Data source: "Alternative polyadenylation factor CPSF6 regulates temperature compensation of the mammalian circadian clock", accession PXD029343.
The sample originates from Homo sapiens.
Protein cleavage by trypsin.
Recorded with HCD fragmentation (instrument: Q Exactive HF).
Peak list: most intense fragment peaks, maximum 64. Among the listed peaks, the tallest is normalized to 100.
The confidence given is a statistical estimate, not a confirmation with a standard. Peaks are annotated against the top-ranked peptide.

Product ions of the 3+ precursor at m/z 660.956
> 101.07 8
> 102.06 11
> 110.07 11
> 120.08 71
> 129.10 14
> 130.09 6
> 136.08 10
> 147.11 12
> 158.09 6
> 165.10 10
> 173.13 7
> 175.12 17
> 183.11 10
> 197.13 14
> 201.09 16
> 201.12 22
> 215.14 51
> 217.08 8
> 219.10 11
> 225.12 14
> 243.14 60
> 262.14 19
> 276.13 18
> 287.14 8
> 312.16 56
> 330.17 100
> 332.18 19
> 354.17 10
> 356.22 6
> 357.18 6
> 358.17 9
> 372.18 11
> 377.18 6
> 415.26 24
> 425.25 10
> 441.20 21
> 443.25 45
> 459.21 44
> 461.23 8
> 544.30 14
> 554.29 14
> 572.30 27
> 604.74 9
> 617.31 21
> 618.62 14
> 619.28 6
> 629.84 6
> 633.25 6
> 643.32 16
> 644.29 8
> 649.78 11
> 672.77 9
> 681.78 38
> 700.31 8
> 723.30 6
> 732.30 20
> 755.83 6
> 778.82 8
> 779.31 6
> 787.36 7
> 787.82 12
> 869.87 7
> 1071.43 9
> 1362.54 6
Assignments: y1 (147.11); y2 (262.14); y9 (1071.43); y10(2+) (604.74); y12(2+) (681.78); y13(2+) (732.30); y15(2+) (869.87); b2 (243.14); y1-H2O (129.10); y1-NH3 (130.09); y12-CH4SO(2+) (649.78); y12-H2O(2+) (672.77); y13-CH4SO(2+) (700.31); y13-H2O(2+) (723.30); y14-NH3(2+) (787.82); b2-H2O (225.12); a1 (102.06); a2 (215.14); imm. Q (101.07); imm. H (110.07); imm. F (120.08)
Interpretation: ELFQTPGHTEESM(ox)TDDK (prob. 99%)
PTMs: oxidation on M13; Theoretical neutral mass: 1979.8419 Da; Intensity explained: 37%; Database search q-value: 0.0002; Observed mass: 1979.846 Da; Residues whose order the peaks leave open: E1-L2, F3-Q4, P6-G7, T9-D15